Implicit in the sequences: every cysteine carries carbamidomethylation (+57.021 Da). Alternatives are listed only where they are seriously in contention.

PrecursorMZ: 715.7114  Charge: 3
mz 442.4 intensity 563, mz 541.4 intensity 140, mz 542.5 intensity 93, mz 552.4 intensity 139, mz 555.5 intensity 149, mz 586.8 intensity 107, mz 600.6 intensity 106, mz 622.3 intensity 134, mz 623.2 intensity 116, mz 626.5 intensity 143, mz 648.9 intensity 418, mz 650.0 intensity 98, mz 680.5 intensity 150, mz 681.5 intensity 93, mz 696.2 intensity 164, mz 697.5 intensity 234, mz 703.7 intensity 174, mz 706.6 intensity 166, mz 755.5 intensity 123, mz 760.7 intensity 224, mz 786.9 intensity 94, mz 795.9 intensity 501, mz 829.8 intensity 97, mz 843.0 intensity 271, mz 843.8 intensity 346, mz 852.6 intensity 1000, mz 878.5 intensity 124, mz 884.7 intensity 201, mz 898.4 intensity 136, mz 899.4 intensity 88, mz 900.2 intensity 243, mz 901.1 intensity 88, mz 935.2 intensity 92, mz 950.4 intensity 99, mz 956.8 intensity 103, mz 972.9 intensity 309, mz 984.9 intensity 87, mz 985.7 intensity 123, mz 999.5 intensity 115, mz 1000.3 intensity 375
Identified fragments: 442.4 y4 | 555.5 y5 +I | 626.5 y6 +A | 755.5 y7 +E | 884.7 y8 +E | 552.4 b10²⁺ | 696.2 b13²⁺ +SAE | 760.7 b14²⁺ +E | 795.9 b15²⁺ +A | 852.6 b16²⁺ +I | 1000.3 b19²⁺ +PVV | 622.3 b12-H2O²⁺ | 786.9 b15-H2O²⁺
Match: EGYRNILDAASAEEAIPVVK
Match confidence: 99%
PTMs: none; Elemental formula: C94H153N25O32; Mass error: +0.5 ppm; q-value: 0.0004; Protein match: Transcriptional regulatory protein YvrH (yvrH, P94504); Observed mass: 2144.112 Da

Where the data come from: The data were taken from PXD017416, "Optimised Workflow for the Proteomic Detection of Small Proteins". Sample source (organism): Bacillus subtilis subsp. subtilis str. 168. The sample: strain: 168 trp+; material: cells (intracellular proteins); extract: Lys-C digest; method: LTQ Orbitrap Elite, CID. Fragmentation used: CID. Fragment tolerance: 0.5 m/z.